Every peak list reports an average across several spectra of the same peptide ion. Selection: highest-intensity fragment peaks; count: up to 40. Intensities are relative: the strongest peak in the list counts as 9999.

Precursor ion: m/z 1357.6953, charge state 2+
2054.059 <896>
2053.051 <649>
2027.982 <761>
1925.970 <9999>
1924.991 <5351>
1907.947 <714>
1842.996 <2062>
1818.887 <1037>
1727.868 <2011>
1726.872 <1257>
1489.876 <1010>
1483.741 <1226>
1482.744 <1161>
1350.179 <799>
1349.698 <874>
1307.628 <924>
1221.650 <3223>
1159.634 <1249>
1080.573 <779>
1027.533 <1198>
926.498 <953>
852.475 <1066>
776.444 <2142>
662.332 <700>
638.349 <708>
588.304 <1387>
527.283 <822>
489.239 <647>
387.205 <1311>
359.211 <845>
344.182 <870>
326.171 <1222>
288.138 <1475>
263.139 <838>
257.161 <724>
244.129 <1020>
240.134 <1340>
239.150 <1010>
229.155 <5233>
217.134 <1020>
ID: VGMVFQKPTPFPMSIYDNIAFGVR [fairly high, 90%]
PTMs: none | Elemental formula: C127H192N30O32S2 | Calculated mass: 2713.3760 Da
Fragment assignments: 257.161 y2-NH3, 288.138 b3, 359.211 a4, 387.205 b4, 662.332 b6, 776.444 y7, 1482.744 y13, 1483.741 y13 isotope, 1726.872 y15, 1727.868 y15 isotope, 1907.947 y17-NH3, 1924.991 y17, 1925.970 y17 isotope

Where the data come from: The specimen is from Escherichia coli. Fragmented by HCD.